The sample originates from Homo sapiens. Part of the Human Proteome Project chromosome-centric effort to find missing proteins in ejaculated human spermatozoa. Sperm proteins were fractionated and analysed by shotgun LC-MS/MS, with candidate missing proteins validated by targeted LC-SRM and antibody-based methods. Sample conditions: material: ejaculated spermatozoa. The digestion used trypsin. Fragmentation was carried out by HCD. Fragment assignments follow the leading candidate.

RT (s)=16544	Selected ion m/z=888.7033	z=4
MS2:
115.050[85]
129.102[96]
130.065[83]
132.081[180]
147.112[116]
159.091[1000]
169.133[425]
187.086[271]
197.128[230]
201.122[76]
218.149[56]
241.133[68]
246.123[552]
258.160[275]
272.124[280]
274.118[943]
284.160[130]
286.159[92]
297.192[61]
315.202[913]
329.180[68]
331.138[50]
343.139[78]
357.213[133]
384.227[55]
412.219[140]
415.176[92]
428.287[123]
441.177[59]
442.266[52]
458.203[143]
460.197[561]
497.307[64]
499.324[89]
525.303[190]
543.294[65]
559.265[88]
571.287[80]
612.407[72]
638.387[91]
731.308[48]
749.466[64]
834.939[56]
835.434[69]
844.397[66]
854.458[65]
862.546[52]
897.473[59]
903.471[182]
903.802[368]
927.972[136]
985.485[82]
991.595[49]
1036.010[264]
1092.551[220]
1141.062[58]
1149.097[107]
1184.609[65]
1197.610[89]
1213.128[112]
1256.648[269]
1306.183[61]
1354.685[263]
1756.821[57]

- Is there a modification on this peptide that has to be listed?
  No modifications to list.

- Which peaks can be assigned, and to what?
  147.112: y1, 218.149: y2, 315.202: y3, 428.287: y4, 499.324: y5, 612.407: y6, 749.466: y7, 862.546: y8, 991.595: y9, 834.939: y15++, 927.972: y16++, 985.485: y17++, 1036.010: y18++, 1092.551: y19++, 1149.097: y20++, 1184.609: y21++, 1213.128: y22++, 1256.648: y23++, 1306.183: y24++, 1354.685: y25++, 903.471: y25+++, 274.118: b2, 460.197: b3, 559.265: b4, 731.308: b6, 844.397: b7, 129.102: y1-H2O, 201.122: y2-NH3, 297.192: y3-H2O, 246.123: a2, 169.133: internal PV-CO, 197.128: internal PV, 272.124: internal VGD, 284.160: internal PVS, 329.180: internal SGAL, 412.219: internal PVSGA, 458.203: internal WVGD, 525.303: internal PVSGAL, 159.091: imm(W), 835.434: y15++ 13C, 903.802: y25+++ 13C

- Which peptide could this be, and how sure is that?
  SWWVGDIPVSGALLTDWSDDTMKELHLAIPAK
Confidence: 99%